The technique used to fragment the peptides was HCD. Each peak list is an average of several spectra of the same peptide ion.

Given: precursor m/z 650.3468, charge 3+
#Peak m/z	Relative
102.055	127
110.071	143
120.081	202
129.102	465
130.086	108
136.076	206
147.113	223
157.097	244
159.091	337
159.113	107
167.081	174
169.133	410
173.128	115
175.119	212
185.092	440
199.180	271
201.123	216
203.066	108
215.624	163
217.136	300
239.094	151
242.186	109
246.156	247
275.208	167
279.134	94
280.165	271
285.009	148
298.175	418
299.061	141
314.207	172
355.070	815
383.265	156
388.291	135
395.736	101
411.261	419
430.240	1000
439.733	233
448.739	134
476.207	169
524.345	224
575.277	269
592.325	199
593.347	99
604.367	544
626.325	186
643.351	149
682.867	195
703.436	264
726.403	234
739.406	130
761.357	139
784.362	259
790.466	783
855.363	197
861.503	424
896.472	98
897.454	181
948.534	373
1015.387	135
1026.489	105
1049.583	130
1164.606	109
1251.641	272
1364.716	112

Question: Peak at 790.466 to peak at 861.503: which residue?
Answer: Observed 71.037, residue mass 71.037, matched to alanine (A).

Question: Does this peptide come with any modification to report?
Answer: Yes. Modification list: oxidation on M1.

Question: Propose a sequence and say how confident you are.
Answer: M(+15.99)PNIILSDTSASVSELKK
Confidence in the match: high

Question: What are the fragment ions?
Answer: 147.113 (y1); 275.208 (y2); 388.291 (y3); 604.367 (y5); 703.436 (y6); 790.466 (y7); 395.736 (y7^2+); 861.503 (y8); 948.534 (y9); 1049.583 (y10); 1164.606 (y11); 1251.641 (y12); 626.325 (y12^2+); 1364.716 (y13); 682.867 (y13^2+); 739.406 (y14^2+); 129.102 (y1-18); 130.086 (y1-17); 314.207 (int. ILS); 102.055 (Imm-E)

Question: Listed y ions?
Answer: y1, y2, y3, y5, y6, y7, y8, y9, y10, y11, y12, y13 and y14.

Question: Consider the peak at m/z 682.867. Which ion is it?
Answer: mz=682.867; ion=y13^2+; description=the last 13 residues (LSDTSASVSELKK), charge 2+